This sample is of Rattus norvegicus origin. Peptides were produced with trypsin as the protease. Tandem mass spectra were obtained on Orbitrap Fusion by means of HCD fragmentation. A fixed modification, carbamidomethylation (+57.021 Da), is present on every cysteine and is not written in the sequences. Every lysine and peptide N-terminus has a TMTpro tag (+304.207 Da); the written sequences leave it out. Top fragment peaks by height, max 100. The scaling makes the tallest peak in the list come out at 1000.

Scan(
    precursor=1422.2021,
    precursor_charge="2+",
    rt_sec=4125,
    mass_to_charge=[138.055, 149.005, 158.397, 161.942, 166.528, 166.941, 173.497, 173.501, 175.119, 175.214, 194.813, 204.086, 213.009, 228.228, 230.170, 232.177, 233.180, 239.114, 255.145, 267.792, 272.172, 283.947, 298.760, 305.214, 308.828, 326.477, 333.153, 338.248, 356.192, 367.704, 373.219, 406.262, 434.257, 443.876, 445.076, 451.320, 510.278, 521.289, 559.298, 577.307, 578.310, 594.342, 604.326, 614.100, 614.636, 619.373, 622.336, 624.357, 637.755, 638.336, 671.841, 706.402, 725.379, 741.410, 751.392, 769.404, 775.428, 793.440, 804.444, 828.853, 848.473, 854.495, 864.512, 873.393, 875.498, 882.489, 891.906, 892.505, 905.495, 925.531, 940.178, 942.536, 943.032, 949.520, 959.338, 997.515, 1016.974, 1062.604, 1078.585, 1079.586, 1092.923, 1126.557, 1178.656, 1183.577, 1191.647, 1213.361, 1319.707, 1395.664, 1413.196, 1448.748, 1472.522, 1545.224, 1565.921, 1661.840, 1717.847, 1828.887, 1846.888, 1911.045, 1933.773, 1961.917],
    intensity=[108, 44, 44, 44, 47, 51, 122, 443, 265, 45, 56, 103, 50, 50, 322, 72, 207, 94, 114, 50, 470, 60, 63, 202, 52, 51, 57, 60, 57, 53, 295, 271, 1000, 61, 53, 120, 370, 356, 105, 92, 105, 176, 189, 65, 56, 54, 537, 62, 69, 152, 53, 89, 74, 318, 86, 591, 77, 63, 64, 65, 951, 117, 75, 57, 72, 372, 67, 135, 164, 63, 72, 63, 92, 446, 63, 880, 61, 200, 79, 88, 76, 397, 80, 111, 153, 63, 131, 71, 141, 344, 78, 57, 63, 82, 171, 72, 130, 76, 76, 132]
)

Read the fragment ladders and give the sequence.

The precursor sits at m/z 1422.2021 with charge 2+, so the neutral mass is 2842.390 Da.

For the y series, read from the C-terminus and start from water plus a proton (19.018):
y1 175.119: +156.101 = R
y2 272.172: +97.053 = P
y3 373.219: +101.047 = T
y4 510.278: +137.059 = H
y5 638.336: +128.058 = Q
y7 848.473: +210.137 = a gap consistent with L/I + P
y8 949.520: +101.047 = T
y9 1062.604: +113.084 = L/I
y10 1191.647: +129.043 = E
y11 1319.707: +128.060 = Q
y12 1448.748: +129.041 = E
y(n) 1717.847: +269.099 = an unread stretch
y(n) 1846.888: +129.041 = E
y(n) 1961.917: +115.029 = D
MH+ minus the last y ion: 881.48 = an unread stretch

From the N-terminus, the b series, with one proton (1.007) as its origin:
b1 434.257: +433.250 = E with the terminal +304.21
b2 521.289: +87.032 = S
b3 622.336: +101.047 = T
b4 769.404: +147.068 = F
b5 882.489: +113.085 = L/I
b6 997.515: +115.026 = D
b7 1126.557: +129.042 = E
b8 1183.577: +57.020 = G
b10 1395.664: +212.087 = a gap consistent with D + P

These singly charged ions give only part of the sequence: ESTFLDEG[gap 212.087]EQELT[gap 210.137]QHTPR. Any L could be I.

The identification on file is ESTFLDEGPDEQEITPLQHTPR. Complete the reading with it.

- PD: calculated 212.080, observed 212.087
- PL: calculated 210.137, observed 210.137
Total: 2842.395 Da calculated, 2842.390 Da from the precursor.

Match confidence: high
Ions assigned: y1 175.119, y2 272.172, y3 373.219, y4 510.278, y5 638.336, y7 848.473, y8 949.520, y9 1062.604, y10 1191.647, y11 1319.707, y12 1448.748, y15 1717.847, y16 1846.888, y17 1961.917, b1 434.257, b2 521.289, b3 622.336, b4 769.404, b5 882.489, b6 997.515, b7 1126.557, b8 1183.577, b10 1395.664, y2-17 255.145, y3-17 356.192, y16-18 1828.887, b3-18 604.326, b4-18 751.392, a1 406.262, a3 594.342, a4 741.410, a5 854.495, prec-18^2 1413.196, int. HT 239.114, int. PLQHT 577.307, cleaved tag 305.214